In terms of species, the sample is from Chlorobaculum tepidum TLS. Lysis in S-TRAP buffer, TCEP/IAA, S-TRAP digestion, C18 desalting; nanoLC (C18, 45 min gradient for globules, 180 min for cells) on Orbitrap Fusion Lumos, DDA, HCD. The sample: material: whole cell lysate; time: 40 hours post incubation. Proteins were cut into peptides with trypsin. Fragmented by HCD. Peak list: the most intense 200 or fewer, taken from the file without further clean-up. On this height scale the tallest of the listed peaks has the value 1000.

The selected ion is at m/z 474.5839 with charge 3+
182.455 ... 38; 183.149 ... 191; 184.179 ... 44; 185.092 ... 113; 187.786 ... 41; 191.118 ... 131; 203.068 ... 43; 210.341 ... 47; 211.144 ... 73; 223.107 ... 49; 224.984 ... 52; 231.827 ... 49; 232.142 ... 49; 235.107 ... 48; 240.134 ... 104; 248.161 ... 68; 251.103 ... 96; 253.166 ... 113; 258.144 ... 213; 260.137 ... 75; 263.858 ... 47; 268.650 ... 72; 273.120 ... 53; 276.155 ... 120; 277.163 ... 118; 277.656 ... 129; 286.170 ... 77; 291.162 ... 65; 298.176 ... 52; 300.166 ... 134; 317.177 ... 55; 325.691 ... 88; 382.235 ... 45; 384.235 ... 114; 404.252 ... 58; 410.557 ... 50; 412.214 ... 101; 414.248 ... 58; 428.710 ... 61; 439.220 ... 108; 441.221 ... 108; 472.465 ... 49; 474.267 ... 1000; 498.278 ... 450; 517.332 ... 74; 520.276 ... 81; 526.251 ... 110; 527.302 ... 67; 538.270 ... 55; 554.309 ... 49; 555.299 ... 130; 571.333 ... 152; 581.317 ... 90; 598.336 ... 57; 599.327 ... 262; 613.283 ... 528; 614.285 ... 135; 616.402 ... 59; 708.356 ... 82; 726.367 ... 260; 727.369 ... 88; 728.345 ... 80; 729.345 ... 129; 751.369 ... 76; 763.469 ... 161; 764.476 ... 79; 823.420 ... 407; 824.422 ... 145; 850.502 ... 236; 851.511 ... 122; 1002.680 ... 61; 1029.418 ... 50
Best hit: IRNNTPLSSYEK
Match probability: 0.99
Modified residues: none; Calculated monoisotopic mass: 1420.7310 Da; Mass error: -0.8 ppm; Backbone bonds with an ion: 8 of 11; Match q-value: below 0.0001; Source protein: Geranylgeranyl diphosphate reductase (bchP, Q8KAB0); Neutral mass: 1420.730 Da; Order not fixed by the main ion series: I1-N3, E11-K12
Peak identities: [(276.155, "y(2)"), (439.220, "y(3)"), (526.251, "y(4)"), (613.283, "y(5)"), (726.367, "y(6)"), (823.420, "y(7)"), (412.214, "y(7)++"), (384.235, "b(3)"), (498.278, "b(4)"), (599.327, "b(5)"), (300.166, "b(5)++"), (258.144, "y(2)-H2O"), (708.356, "y(6)-H2O"), (253.166, "b(2)-NH3"), (581.317, "b(5)-H2O"), (291.162, "b(5)-H2O++"), (571.333, "a(5)"), (183.149, "internal PL-CO"), (211.144, "internal PL"), (223.107, "internal SY-CO"), (251.103, "internal SY"), (298.176, "internal PLS"), (614.285, "y(5) 13C"), (727.369, "y(6) 13C"), (824.422, "y(7) 13C")]